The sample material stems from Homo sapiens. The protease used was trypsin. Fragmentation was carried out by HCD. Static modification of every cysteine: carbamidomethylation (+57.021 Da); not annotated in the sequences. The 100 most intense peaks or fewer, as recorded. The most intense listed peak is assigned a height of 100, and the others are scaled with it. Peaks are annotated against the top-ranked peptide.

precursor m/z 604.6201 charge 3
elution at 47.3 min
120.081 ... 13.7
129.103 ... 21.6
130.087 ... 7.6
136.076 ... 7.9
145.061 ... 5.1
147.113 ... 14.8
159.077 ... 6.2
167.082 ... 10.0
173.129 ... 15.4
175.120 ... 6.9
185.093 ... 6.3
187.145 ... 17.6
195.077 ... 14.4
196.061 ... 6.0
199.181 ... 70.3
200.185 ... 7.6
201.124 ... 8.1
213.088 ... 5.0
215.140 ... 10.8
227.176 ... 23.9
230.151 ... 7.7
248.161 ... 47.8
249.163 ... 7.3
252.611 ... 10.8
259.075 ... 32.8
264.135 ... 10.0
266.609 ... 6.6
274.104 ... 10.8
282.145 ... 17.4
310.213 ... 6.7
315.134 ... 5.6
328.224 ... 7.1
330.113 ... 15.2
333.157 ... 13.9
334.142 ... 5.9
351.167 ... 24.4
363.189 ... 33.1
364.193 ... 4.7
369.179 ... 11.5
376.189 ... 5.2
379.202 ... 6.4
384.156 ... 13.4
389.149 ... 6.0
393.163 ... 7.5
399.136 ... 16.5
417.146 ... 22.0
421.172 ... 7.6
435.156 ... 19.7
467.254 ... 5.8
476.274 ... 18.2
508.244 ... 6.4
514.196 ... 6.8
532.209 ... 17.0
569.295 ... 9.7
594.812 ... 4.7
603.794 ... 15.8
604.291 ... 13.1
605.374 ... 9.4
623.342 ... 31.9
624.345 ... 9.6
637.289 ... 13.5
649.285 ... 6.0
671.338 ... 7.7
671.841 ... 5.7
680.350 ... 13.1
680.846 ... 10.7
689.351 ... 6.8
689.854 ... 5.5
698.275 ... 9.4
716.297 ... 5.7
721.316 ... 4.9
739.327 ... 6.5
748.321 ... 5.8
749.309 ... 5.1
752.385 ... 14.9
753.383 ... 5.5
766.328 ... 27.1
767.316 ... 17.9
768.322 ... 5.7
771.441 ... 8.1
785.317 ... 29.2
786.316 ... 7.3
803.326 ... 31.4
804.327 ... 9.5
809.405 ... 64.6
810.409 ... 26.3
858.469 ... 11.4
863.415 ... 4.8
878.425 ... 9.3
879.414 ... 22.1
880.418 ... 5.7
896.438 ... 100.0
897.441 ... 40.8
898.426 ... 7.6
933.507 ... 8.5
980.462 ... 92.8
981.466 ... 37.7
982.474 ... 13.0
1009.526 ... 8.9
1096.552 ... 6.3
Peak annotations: 147.113 = y1 | 248.161 = y2 | 363.189 = y3 | 476.274 = y4 | 623.342 = y5 | 752.385 = y6 | 809.405 = y7 | 896.438 = y8 | 1009.526 = y9 | 1096.552 = y10 | 689.351 = y13^2 | 435.156 = b4 | 532.209 = b5 | 716.297 = b7 | 803.326 = b8 | 129.103 = y1-H2O | 130.087 = y1-NH3 | 230.151 = y2-H2O | 878.425 = y8-H2O | 879.414 = y8-NH3 | 680.350 = y13-H2O^2 | 213.088 = b2-CH4SO | 259.075 = b2-H2O | 330.113 = b3-H2O | 417.146 = b4-H2O | 514.196 = b5-H2O | 739.327 = b8-CH4SO | 785.317 = b8-H2O | 145.061 = int(SG) | 159.077 = int(AS) | 167.082 = int(SP-H2O) | 173.129 = int(SL-CO) | 185.093 = int(SP) | 201.124 = int(SL) | 264.135 = int(SPP-H2O) | 274.104 = int(SGE) | 282.145 = int(SPP) | 334.142 = int(GEF) | 369.179 = int(SPPS) | 376.189 = int(FLD) | 421.172 = int(SGEF) | 569.295 = int(PPSSLS) | 120.081 = immonium F | 249.163 = y2 M+1 | 364.193 = y3 M+1 | 624.345 = y5 M+1 | 680.846 = y13-H2O^2 M+1 | 689.854 = y13^2 M+1 | 753.383 = y6 M+1 | 786.316 = b8-H2O M+1 | 804.327 = b8 M+1 | 810.409 = y7 M+1 | 880.418 = y8-NH3 M+1 | 897.441 = y8 M+1
Top candidate: EM[+15.9949]ASPPSSLSGEFLDTK
Assignment confidence: 0.99
Modifications: oxidation on M2; Chemical formula: C77H122N18O30S; Monoisotopic mass: 1810.8295 Da; Intensity explained: 58%; Taxon: Homo sapiens; Precursor neutral mass: 1810.838 Da